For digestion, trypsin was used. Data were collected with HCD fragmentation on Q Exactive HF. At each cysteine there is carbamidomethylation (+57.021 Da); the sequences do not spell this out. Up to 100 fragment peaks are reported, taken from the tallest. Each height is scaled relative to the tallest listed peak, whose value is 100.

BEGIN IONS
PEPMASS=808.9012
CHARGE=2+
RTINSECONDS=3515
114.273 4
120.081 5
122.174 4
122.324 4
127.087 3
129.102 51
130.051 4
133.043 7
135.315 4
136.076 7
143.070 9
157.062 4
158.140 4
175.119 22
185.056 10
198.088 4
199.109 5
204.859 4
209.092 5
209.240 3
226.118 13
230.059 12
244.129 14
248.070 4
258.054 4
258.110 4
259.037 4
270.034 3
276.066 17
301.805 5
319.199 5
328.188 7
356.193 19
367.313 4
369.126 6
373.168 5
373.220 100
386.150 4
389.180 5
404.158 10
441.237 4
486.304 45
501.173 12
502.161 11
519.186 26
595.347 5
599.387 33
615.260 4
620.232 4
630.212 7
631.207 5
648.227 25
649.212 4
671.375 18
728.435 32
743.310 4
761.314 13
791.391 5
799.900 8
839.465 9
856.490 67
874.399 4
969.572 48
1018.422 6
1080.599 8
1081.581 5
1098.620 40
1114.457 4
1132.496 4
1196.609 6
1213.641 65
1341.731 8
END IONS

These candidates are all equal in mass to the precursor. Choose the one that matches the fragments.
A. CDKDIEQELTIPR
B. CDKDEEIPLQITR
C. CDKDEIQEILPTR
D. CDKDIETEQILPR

Choice C (CDKDEIQEILPTR).

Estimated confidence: 99%
Matched peaks: y1 = 175.119 | y3 = 373.220 | y4 = 486.304 | y5 = 599.387 | y6 = 728.435 | y7 = 856.490 | y8 = 969.572 | y9 = 1098.620 | y10 = 1213.641 | y11 = 1341.731 | y11++ = 671.375 | b2 = 276.066 | b3 = 404.158 | b4 = 519.186 | b5 = 648.227 | b6 = 761.314 | b8 = 1018.422 | y3-NH3 = 356.193 | y7-NH3 = 839.465 | y9-H2O = 1080.599 | y9-NH3 = 1081.581 | y10-NH3 = 1196.609 | b2-H2O = 258.054 | b3-H2O = 386.150 | b4-H2O = 501.173 | b4-NH3 = 502.161 | b5-H2O = 630.212 | b5-NH3 = 631.207 | b6-H2O = 743.310 | a1 = 133.043 | a2 = 248.070 | a5 = 620.232 | prec-H2O++ = 799.900 | internal PT = 199.109 | internal DK = 244.129 | internal QE = 258.110